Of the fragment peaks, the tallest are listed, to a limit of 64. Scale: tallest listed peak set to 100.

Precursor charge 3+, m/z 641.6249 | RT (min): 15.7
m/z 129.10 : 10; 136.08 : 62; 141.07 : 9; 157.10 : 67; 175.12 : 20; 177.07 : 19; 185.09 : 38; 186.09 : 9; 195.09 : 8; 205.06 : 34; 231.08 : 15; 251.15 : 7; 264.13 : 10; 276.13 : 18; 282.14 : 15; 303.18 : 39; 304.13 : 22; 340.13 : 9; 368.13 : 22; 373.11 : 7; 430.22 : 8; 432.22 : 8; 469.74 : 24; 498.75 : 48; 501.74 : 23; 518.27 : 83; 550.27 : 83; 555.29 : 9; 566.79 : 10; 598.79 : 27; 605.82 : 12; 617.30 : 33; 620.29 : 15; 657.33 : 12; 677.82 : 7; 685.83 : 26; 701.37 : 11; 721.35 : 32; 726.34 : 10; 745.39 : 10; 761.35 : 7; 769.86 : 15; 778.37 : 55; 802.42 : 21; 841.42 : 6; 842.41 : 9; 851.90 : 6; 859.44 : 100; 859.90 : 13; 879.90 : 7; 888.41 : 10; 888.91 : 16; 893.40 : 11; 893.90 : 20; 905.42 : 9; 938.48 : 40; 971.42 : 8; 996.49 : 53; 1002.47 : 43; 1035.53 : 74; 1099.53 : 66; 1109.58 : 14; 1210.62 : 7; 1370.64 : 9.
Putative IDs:
  M[+15.9949]GYNAC[+57.0215]TLHGGKGQEQR, probability 99%
Modifications: oxidation on M1 and carbamidomethylation on C6; Formula: C77H123N27O27S2; Calculated monoisotopic mass: 1921.8523 Da; Mass error: +0.3 ppm; Protein: Probable ATP-dependent RNA helicase DDX23 (DDX23, Q9BUQ8); Organism: Homo sapiens; Measured neutral mass: 1921.853 Da; Residues whose order the peaks leave open: G13-Q14
Ion assignments: imm Y (136.08), b2-CH4SO (141.07), y1 (175.12), a2 (177.07), int NA (186.09), int HG (195.09), b2 (205.06), int LH (251.15), y2 (303.18), b3-CH4SO (304.13), a3 (340.13), b3 (368.13), y8^2 (430.22), y3 (432.22), y9^2 (498.75), y10^2 (555.29), y11^2 (605.82), y5 (617.30), precursor-CH4SO^3 (620.29), y12^2 (685.83), y13^2 (721.35), y6 (745.39), y14-NH3^2 (769.86), y14^2 (778.37), y7 (802.42), y8-H2O (841.42), y8-NH3 (842.41), y8 (859.44), y15^2 (859.90), y16-NH3^2 (879.90), y16^2 (888.41), y16^2 13C (888.91), y9 (996.49), y10 (1109.58), y11 (1210.62), y12 (1370.64)
Probable co-eluting peptide: SPPPGM[+15.9949]GLNQNR, 2+, precursor 642.31. Ions: b2 (185.09), b3 (282.14), y6 (701.37), y8 (905.42), y9 (1002.47), y10 (1099.53)

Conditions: Sample source (organism): Homo sapiens. Sample details: clinical group: histologically normal; time: fetal; material: testis; extract: basic reversed-phase peptide fractionation; method: basic reversed-phase fractionation, LTQ Orbitrap Elite; fraction: 25. Peptides were generated by digestion with trypsin. Fragmentation was carried out by HCD.